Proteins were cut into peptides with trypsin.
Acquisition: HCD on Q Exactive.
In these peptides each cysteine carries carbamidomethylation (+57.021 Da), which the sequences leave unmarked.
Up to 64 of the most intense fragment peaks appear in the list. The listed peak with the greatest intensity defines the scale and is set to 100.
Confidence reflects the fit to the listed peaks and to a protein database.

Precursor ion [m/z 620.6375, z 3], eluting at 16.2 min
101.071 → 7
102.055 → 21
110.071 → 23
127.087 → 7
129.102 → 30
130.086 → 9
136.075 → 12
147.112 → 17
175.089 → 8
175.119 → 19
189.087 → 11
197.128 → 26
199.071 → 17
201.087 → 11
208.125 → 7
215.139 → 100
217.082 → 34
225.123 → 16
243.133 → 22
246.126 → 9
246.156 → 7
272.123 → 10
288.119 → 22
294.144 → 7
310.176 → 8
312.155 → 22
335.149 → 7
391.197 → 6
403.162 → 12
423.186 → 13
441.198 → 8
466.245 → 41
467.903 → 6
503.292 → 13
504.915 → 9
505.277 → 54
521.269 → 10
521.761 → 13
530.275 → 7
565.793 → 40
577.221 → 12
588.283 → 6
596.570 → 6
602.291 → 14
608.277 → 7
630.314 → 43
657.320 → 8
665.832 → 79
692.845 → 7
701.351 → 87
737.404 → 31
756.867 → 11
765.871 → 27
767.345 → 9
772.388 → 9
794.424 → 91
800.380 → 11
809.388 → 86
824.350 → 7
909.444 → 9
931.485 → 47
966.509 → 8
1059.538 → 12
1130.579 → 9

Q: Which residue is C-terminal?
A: The residue is arginine (R).

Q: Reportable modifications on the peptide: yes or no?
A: No, nothing to report.

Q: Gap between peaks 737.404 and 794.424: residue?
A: With a residue mass of 57.021, glycine (G) matches the gap of 57.020.

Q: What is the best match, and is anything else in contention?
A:
1. ELSEAAEAQHGPHSAVAR: 99%

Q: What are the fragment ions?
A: 101.071 -> Q immonium; 102.055 -> a1; 110.071 -> H immonium; 175.119 -> y1; 189.087 -> internal-SE-CO; 199.071 -> internal-SE-H2O; 201.087 -> internal-EA; 215.139 -> a2; 217.082 -> internal-SE; 225.123 -> b2-H2O; 243.133 -> b2; 246.156 -> y2; 272.123 -> internal-EAA; 288.119 -> internal-SEA; 312.155 -> b3-H2O; 441.198 -> b4-H2O; 466.245 -> y9^2; 503.292 -> y5; 521.269 -> y10-H2O^2; 521.761 -> y10-NH3^2; 530.275 -> y10^2; 565.793 -> y11^2; 630.314 -> y12^2; 657.320 -> y13-NH3^2; 665.832 -> y13^2; 701.351 -> y14^2; 737.404 -> y7; 756.867 -> y15-H2O^2; 765.871 -> y15^2; 794.424 -> y8; 800.380 -> y16-H2O^2; 809.388 -> y16^2; 931.485 -> y9; 1059.538 -> y10; 1130.579 -> y11

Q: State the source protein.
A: Syntaxin-11 (STX11, O75558), residues 109 to 126.

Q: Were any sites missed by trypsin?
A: None present.

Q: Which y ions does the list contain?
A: y1, y2, y5, y7, y8, y9, y10, y11, y12, y13, y14, y15 and y16.